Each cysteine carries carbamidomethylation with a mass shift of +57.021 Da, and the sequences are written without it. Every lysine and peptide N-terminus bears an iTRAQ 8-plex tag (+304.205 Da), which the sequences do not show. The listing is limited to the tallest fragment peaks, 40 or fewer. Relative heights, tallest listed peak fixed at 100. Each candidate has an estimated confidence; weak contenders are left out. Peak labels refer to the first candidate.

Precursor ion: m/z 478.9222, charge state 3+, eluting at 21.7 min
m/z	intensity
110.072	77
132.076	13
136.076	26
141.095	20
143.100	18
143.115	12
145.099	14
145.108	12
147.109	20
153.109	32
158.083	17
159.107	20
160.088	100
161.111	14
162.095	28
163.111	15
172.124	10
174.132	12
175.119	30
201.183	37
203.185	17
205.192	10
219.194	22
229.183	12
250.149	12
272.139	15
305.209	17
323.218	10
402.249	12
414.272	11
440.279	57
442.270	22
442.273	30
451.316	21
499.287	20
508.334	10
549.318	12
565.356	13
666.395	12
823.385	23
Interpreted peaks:
- immonium H, 110.072
- y1, 175.119
- b2++, 250.149
- y2-NH3, 272.139
- y3, 402.249
- a1, 414.272
- b1, 442.273
- b2, 499.287
- y4, 549.318
- y6, 823.385
Best candidate: HGINCFINR (prob. 0.99)
Mods: only the fixed ones
Matched intensity: 27%
Bonds covered: 6 of 8
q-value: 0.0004
Organism: Mus musculus
Measured neutral mass: 1433.745 Da
Stretches of unproven order: N4-C5, I7-N8

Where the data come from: The sample under study is from Mus musculus. The protease here was trypsin. Acquired on TripleTOF 5600.